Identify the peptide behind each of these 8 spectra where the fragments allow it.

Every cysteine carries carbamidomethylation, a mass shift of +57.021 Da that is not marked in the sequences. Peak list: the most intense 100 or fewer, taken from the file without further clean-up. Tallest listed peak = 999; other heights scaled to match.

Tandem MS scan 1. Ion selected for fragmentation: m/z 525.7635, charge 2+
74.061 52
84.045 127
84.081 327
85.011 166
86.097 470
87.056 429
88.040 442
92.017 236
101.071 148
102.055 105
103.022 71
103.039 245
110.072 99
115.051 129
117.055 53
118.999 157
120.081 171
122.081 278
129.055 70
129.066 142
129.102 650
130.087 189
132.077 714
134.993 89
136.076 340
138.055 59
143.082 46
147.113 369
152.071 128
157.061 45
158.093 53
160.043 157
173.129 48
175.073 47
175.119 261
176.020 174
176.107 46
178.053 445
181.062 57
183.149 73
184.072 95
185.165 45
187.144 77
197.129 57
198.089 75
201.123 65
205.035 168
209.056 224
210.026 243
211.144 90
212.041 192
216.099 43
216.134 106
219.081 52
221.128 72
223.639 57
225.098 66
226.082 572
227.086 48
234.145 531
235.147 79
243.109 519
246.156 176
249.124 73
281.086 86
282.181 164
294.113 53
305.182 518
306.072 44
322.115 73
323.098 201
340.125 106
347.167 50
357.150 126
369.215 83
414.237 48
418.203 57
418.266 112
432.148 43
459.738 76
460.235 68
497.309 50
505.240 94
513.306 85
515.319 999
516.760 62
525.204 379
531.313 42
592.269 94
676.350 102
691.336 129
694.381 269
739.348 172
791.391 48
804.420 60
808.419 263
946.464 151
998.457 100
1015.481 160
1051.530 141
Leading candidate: NQNYP(ox)LASK
ID confidence: low, 50%
Peaks accounted for: [(84.045, "imm Q-NH3"), (84.081, "imm K-NH3"), (86.097, "imm L/I"), (87.056, "a1"), (101.071, "imm Q"), (129.102, "y1-H2O"), (130.087, "y1-NH3"), (136.076, "imm Y"), (147.113, "y1"), (201.123, "y4-NH3^2"), (216.134, "y2-H2O"), (225.098, "b2-H2O"), (226.082, "b2-NH3"), (227.086, "b2-NH3 iso1"), (234.145, "y2"), (235.147, "y2 iso1"), (243.109, "b2"), (305.182, "y3"), (340.125, "b3-NH3"), (357.150, "b3"), (418.266, "y4"), (459.738, "y8-H2O^2"), (460.235, "y8-H2O^2 iso1"), (513.306, "y5-H2O"), (516.760, "precursor-H2O^2"), (531.313, "y5"), (694.381, "y6"), (791.391, "y7-NH3"), (808.419, "y7")]

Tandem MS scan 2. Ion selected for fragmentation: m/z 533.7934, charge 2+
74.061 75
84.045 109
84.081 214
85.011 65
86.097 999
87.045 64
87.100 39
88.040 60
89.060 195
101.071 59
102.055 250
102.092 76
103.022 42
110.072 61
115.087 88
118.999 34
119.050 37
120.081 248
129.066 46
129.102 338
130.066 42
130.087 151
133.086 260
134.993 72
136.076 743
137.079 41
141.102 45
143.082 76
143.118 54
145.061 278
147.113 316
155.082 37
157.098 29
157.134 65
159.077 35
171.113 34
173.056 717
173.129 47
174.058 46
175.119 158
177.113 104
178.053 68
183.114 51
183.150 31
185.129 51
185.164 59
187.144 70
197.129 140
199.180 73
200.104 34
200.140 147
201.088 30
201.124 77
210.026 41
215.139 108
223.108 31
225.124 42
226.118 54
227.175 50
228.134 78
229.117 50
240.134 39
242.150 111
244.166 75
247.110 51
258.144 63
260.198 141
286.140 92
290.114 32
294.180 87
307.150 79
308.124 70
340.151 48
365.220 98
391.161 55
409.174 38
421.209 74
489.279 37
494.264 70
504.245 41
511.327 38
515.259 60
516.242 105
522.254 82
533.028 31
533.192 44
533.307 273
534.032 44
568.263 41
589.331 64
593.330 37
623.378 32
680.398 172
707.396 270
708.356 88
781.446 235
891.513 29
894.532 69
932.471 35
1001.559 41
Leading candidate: (carb)-EITGSYIIK
ID confidence: high, 90%
Precursor error: +1.5 ppm
Peaks accounted for: [(74.061, "imm T"), (84.045, "imm E-H2O"), (84.081, "imm K-NH3"), (86.097, "imm L/I"), (87.100, "imm L/I iso1"), (102.055, "imm E"), (129.102, "y1-H2O"), (130.087, "y1-NH3"), (136.076, "imm Y"), (137.079, "imm Y iso1"), (145.061, "a1"), (147.113, "y1"), (173.056, "b1"), (174.058, "b1 iso1"), (258.144, "a2"), (260.198, "y2"), (286.140, "b2"), (290.114, "int. GSY-H2O"), (308.124, "int. GSY"), (409.174, "int. TGSY"), (421.209, "int. GSYI"), (623.378, "y5"), (680.398, "y6"), (781.446, "y7"), (894.532, "y8")]

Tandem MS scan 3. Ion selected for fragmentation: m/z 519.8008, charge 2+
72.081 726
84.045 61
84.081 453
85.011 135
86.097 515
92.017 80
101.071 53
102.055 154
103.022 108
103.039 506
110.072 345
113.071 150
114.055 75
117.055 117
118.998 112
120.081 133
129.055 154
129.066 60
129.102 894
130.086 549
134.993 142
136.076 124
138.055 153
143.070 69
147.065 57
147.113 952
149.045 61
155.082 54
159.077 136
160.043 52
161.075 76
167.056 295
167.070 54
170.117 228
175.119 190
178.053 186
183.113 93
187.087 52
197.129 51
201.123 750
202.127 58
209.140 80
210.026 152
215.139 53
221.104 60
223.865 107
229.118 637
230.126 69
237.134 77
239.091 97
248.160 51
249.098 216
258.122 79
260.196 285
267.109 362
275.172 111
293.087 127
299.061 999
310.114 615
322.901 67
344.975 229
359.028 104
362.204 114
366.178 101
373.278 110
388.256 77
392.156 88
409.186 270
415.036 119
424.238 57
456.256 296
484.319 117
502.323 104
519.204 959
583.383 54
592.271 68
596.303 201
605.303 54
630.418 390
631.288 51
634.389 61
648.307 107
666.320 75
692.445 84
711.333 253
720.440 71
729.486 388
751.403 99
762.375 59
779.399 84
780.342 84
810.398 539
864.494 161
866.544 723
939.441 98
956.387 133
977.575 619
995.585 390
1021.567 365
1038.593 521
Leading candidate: (carb)-EHVKELLK
ID confidence: high, 90%
Precursor error: +0.1 ppm
Peaks accounted for: [(72.081, "imm V"), (84.045, "imm E-H2O"), (84.081, "imm K-NH3"), (86.097, "imm L/I"), (102.055, "imm E"), (110.072, "imm H"), (129.102, "y1-H2O"), (130.086, "y1-NH3"), (147.113, "y1"), (260.196, "y2"), (310.114, "b2"), (373.278, "y3"), (409.186, "b3"), (502.323, "y4"), (630.418, "y5"), (648.307, "b5-H2O"), (666.320, "b5"), (729.486, "y6"), (762.375, "b6-NH3"), (779.399, "b6"), (866.544, "y7"), (1038.593, "precursor")]

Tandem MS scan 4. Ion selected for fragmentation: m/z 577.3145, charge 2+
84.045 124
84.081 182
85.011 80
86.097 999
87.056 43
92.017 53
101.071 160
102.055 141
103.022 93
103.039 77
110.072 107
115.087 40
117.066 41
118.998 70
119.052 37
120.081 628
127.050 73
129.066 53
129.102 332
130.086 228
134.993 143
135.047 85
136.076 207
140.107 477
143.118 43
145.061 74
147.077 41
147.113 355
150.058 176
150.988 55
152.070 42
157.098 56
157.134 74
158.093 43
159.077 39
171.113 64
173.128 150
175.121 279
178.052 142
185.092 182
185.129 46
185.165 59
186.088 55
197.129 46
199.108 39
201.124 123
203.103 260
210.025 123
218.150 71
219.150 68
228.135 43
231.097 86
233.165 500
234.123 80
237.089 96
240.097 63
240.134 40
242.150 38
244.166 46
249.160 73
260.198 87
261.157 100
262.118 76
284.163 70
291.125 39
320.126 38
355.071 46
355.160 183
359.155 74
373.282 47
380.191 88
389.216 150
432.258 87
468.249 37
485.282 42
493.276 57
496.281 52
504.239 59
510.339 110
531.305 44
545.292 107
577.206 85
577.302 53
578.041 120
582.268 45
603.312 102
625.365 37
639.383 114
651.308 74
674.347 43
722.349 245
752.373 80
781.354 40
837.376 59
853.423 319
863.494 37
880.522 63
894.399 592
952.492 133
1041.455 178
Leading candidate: (carb)-TEQIEHILK
ID confidence: moderate, 65%
Peaks accounted for: [(84.045, "imm E-H2O"), (84.081, "imm K-NH3"), (86.097, "imm L/I"), (101.071, "imm Q"), (102.055, "imm E"), (110.072, "imm H"), (117.066, "a1"), (129.102, "y1-H2O"), (130.086, "y1-NH3"), (145.061, "b1"), (147.113, "y1"), (260.198, "y2"), (373.282, "y3"), (380.191, "int. IEH"), (432.258, "y7-NH3^2"), (493.276, "int. IEHI"), (496.281, "y8-H2O^2"), (510.339, "y4"), (639.383, "y5"), (781.354, "b6"), (863.494, "y7-NH3"), (880.522, "y7")]

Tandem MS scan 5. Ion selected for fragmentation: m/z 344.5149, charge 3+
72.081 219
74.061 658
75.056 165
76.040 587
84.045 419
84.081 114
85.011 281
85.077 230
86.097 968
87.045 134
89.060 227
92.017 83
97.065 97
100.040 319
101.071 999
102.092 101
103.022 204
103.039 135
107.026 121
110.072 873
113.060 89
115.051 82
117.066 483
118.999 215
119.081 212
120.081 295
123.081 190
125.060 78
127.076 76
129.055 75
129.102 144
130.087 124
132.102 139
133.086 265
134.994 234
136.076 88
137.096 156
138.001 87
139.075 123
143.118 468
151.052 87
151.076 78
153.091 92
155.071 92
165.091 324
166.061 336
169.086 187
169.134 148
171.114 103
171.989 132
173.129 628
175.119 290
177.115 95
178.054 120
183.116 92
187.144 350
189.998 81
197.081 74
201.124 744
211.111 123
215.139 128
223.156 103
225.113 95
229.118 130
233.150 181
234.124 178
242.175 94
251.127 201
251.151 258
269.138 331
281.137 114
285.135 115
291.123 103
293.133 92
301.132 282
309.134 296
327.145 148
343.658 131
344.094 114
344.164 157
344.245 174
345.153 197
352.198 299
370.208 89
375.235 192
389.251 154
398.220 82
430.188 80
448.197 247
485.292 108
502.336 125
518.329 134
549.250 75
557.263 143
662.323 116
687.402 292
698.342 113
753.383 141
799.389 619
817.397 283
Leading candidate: TIHFYHTL
ID confidence: low, 40%
Peaks accounted for: [(74.061, "a1"), (86.097, "imm L/I"), (110.072, "imm H"), (120.081, "imm F"), (132.102, "y1"), (136.076, "imm Y"), (187.144, "a2"), (215.139, "b2"), (233.150, "y2"), (352.198, "b3"), (370.208, "y3"), (398.220, "int. IHF"), (448.197, "int. HFY"), (549.250, "int. FYHT"), (662.323, "b5"), (799.389, "b6"), (817.397, "y6")]

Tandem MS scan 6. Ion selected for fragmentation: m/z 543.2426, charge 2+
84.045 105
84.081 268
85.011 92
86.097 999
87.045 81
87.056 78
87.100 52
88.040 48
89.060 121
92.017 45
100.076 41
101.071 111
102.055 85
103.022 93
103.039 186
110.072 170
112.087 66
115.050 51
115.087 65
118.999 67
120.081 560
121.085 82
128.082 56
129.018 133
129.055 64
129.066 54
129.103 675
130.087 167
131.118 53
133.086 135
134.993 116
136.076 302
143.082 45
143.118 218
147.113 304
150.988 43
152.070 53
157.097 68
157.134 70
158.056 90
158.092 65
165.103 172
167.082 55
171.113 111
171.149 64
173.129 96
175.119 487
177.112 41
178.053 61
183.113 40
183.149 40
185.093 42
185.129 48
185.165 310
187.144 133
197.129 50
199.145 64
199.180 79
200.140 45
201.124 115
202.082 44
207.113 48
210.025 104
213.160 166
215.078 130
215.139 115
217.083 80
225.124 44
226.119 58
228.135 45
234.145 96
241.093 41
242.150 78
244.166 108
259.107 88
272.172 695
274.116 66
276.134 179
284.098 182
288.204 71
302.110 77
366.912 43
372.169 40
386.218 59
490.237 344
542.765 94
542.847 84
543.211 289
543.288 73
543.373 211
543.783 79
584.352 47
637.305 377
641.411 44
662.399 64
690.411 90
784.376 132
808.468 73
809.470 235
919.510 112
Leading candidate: (carb)-GGGSFFSNNR
ID confidence: high, 85%
Precursor error: +1.9 ppm
Peaks accounted for: [(87.056, "imm N"), (112.087, "imm R-NH3"), (120.081, "imm F"), (121.085, "imm F iso1"), (158.056, "b2"), (158.092, "y1-NH3"), (175.119, "y1"), (215.078, "b3"), (274.116, "a4"), (284.098, "b4-H2O"), (302.110, "b4"), (490.237, "y4"), (637.305, "y5"), (784.376, "y6")]

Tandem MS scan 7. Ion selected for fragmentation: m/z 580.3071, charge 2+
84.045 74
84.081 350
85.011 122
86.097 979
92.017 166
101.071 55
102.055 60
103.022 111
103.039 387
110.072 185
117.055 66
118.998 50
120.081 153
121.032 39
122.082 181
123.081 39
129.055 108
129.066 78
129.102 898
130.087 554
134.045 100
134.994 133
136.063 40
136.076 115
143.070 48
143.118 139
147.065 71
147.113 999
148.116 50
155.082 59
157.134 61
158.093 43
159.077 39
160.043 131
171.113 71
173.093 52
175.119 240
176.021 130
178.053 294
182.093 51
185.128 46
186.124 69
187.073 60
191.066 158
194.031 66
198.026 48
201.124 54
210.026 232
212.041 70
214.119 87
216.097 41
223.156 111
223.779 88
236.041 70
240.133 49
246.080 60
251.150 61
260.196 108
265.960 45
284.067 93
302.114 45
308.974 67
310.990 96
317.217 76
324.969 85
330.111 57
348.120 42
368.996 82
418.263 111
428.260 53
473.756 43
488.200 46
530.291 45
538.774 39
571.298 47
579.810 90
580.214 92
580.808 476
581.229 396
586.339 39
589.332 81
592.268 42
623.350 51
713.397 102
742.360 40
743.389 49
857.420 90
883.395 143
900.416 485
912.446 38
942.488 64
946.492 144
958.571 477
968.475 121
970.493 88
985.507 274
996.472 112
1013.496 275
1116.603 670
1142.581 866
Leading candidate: (carb)-GLNERETGIK
ID confidence: high, 85%
Precursor error: +0.3 ppm
Peaks accounted for: [(84.045, "imm E-H2O"), (84.081, "imm K-NH3"), (86.097, "imm L/I"), (102.055, "imm E"), (129.102, "y1-H2O"), (130.087, "y1-NH3"), (147.113, "y1"), (148.116, "y1 iso1"), (186.124, "a2"), (214.119, "b2"), (260.196, "y2"), (317.217, "y3"), (418.263, "y4"), (473.756, "y8^2"), (530.291, "y9^2"), (571.298, "precursor-H2O^2"), (883.395, "b8-NH3"), (900.416, "b8"), (946.492, "y8"), (985.507, "a9"), (996.472, "b9-NH3"), (1013.496, "b9")]

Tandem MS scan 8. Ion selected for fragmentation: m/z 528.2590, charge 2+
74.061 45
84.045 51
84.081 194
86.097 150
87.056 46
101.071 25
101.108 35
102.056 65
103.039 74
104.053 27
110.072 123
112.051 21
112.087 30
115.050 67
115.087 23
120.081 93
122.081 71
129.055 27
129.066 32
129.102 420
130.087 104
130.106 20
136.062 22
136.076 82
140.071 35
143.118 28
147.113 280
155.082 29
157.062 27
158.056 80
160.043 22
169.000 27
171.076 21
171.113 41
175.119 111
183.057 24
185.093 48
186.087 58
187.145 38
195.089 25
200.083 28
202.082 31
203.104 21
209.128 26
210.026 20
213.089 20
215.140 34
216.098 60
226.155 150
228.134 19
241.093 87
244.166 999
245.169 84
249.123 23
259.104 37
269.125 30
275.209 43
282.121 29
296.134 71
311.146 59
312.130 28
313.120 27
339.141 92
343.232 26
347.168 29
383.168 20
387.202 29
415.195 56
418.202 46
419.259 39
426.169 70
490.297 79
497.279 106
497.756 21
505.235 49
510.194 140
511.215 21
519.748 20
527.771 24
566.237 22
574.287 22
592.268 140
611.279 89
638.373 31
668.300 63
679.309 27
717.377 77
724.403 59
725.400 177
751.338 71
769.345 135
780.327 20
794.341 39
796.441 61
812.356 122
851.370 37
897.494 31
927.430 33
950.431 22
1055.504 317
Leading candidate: (carb)-TGHSGTLDPK
ID confidence: moderate, 80%
Peaks accounted for: [(74.061, "imm T"), (84.081, "imm K-NH3"), (86.097, "imm L/I"), (101.108, "imm K"), (110.072, "imm H"), (129.102, "y1-H2O"), (130.087, "y1-NH3"), (130.106, "y1-H2O iso1"), (147.113, "y1"), (202.082, "b2"), (226.155, "y2-H2O"), (244.166, "y2"), (245.169, "y2 iso1"), (282.121, "int. GHS"), (311.146, "a3"), (339.141, "b3"), (383.168, "int. HSGT"), (426.169, "b4"), (519.748, "precursor-NH3^2"), (566.237, "b6-H2O"), (679.309, "b7-H2O"), (717.377, "y7"), (794.341, "b8-H2O"), (812.356, "b8")]

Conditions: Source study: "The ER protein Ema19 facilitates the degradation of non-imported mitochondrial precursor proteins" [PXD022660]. Organisms in this study: Chlamydomonas reinhardtii and Saccharomyces cerevisiae. The sample was digested using trypsin. MS/MS acquired on Q Exactive HF. Where isotope peaks gave a fragment's charge, it was converted to its singly charged m/z.